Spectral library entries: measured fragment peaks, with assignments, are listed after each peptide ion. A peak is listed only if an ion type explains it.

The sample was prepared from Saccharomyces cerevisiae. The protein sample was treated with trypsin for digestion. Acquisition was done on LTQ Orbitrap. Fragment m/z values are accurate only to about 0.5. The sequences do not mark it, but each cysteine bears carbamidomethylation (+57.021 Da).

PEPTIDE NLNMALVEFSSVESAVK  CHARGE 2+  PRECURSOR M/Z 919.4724
- m/z: 404.3 ab: 22 ann: y4+
- m/z: 533.4 ab: 22 ann: y5+
- m/z: 632.5 ab: 12 ann: y6+
- m/z: 640.4 ab: 11 ann: b6-NH3+
- m/z: 657.3 ab: 18 ann: b6+
- m/z: 719.4 ab: 62 ann: y7+
- m/z: 739.5 ab: 33 ann: b7-NH3+
- m/z: 756.4 ab: 27 ann: b7+
- m/z: 806.5 ab: 60 ann: y8+
- m/z: 868.4 ab: 15 ann: b8-NH3+
- m/z: 885.6 ab: 40 ann: b8+
- m/z: 953.6 ab: 52 ann: y9+
- m/z: 954.7 ab: 8 ann: y9+ isotope
- m/z: 1015.5 ab: 20 ann: b9-NH3+
- m/z: 1032.4 ab: 26 ann: b9+
- m/z: 1064.5 ab: 10 ann: y10-H2O+
- m/z: 1082.5 ab: 100 ann: y10+
- m/z: 1083.6 ab: 21 ann: y10+ isotope
- m/z: 1102.5 ab: 15 ann: b10-NH3+
- m/z: 1119.5 ab: 34 ann: b10+
- m/z: 1120.3 ab: 8 ann: b10+ isotope
- m/z: 1181.6 ab: 59 ann: y11+
- m/z: 1182.5 ab: 11 ann: y11+ isotope
- m/z: 1287.5 ab: 22 ann: b12-H2O+
- m/z: 1294.7 ab: 34 ann: y12+
- m/z: 1365.7 ab: 11 ann: y13+
- m/z: 1434.6 ab: 38 ann: b13+
- m/z: 1574.6 ab: 8 ann: b15-H2O+
- m/z: 1674.6 ab: 8 ann: b16-NH3+
- m/z: 1691.7 ab: 56 ann: b16+
- m/z: 1692.8 ab: 12 ann: b16+ isotope
Reliability: very high, 99%

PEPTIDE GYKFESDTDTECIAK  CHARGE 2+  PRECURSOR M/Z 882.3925
- m/z: 478.3 ab: 14 ann: b4-H2O+
- m/z: 491.5 ab: 14 ann: y4+
- m/z: 496.4 ab: 20 ann: b4+
- m/z: 607.4 ab: 9 ann: b5-H2O+
- m/z: 625.4 ab: 22 ann: b5+
- m/z: 712.4 ab: 10 ann: b6+
- m/z: 721.5 ab: 35 ann: y6+
- m/z: 763.4 ab: 10 ann: y13-H2O++
- m/z: 772.6 ab: 60 ann: y13++
- m/z: 827.5 ab: 25 ann: b7+
- m/z: 836.3 ab: 13 ann: y7+
- m/z: 873.2 ab: 33 ann: parent-H2O++
- m/z: 937.5 ab: 45 ann: y8+
- m/z: 1043.5 ab: 21 ann: b9+
- m/z: 1052.5 ab: 24 ann: y9+
- m/z: 1139.6 ab: 79 ann: y10+
- m/z: 1140.6 ab: 13 ann: y10+ isotope
- m/z: 1250.6 ab: 21 ann: y11-H2O+
- m/z: 1268.7 ab: 67 ann: y11+
- m/z: 1269.8 ab: 12 ann: y11+ isotope
- m/z: 1273.6 ab: 18 ann: b11+
- m/z: 1397.7 ab: 11 ann: y12-H2O+
- m/z: 1415.7 ab: 100 ann: y12+
- m/z: 1416.7 ab: 19 ann: y12+ isotope
- m/z: 1546.7 ab: 18 ann: b13+
- m/z: 1617.8 ab: 15 ann: b14+
Reliability: very high, 99%

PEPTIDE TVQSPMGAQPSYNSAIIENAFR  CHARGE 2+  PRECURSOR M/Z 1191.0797
- m/z: 507.3 ab: 6 ann: y4+
- m/z: 636.4 ab: 9 ann: y5+
- m/z: 749.4 ab: 22 ann: y6+
- m/z: 754.3 ab: 8 ann: b8-H2O+
- m/z: 772.3 ab: 4 ann: b8+
- m/z: 862.5 ab: 7 ann: y7+
- m/z: 882.4 ab: 15 ann: b9-H2O+
- m/z: 900.3 ab: 20 ann: b9+
- m/z: 933.5 ab: 5 ann: y8+
- m/z: 983.7 ab: 42 ann: y18++
- m/z: 1020.5 ab: 6 ann: y9+
- m/z: 1026.9 ab: 24 ann: y19++
- m/z: 1091.2 ab: 22 ann: y20++
- m/z: 1134.6 ab: 9 ann: y10+
- m/z: 1247.6 ab: 4 ann: b12+
- m/z: 1481.7 ab: 100 ann: y13+
- m/z: 1482.7 ab: 27 ann: y13+ isotope
- m/z: 1592.8 ab: 7 ann: y14-NH3+
- m/z: 1609.8 ab: 21 ann: y14+
- m/z: 1610.8 ab: 5 ann: y14+ isotope
- m/z: 1737.8 ab: 11 ann: y16+
- m/z: 1965.9 ab: 5 ann: y18+
Reliability: very high, 99%